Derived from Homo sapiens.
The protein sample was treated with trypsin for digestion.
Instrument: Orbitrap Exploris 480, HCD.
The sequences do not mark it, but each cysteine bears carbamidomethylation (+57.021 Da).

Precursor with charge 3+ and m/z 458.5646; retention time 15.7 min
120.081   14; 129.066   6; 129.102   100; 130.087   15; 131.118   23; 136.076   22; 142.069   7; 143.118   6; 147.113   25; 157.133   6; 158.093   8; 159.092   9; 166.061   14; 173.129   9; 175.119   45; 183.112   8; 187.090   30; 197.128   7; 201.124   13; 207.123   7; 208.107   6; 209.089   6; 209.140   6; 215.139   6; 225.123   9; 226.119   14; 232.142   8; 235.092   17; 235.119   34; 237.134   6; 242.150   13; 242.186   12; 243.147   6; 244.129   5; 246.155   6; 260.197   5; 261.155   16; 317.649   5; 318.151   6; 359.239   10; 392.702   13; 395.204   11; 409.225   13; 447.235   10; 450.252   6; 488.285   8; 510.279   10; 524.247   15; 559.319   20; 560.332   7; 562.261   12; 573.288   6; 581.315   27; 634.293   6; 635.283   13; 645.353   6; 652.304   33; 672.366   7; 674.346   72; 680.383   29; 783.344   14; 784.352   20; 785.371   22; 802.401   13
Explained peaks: 129.102 [y(1)-H2O+], 130.087 [y(1)-NH3+], 147.113 [y(1)+], 159.092 [Imm-W], 201.124 [a(2)+], 243.147 [y(2)-H2O+], 244.129 [y(2)-NH3+], 261.155 [y(2)+], 447.235 [y(3)+], 562.261 [y(4)+], 573.288 [y(9)++]
Interpretation: LDNKQNVDWNK 90%
Calculated mass: 1372.6735 Da
Error: -1.1 ppm
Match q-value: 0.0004
Organism: Homo sapiens
Precursor neutral mass: 1372.672 Da
Residues the ladder does not order: L1-D2, N3-V7
Another precursor seems to contribute: LQDAEIAR, 2+, precursor 458.25. Ions: 175.119 [y(1)+], 242.150 [b(2)+], 246.155 [y(2)+], 359.239 [y(3)+], 488.285 [y(4)+], 559.319 [y(5)+], 674.346 [y(6)+], 802.401 [y(7)+]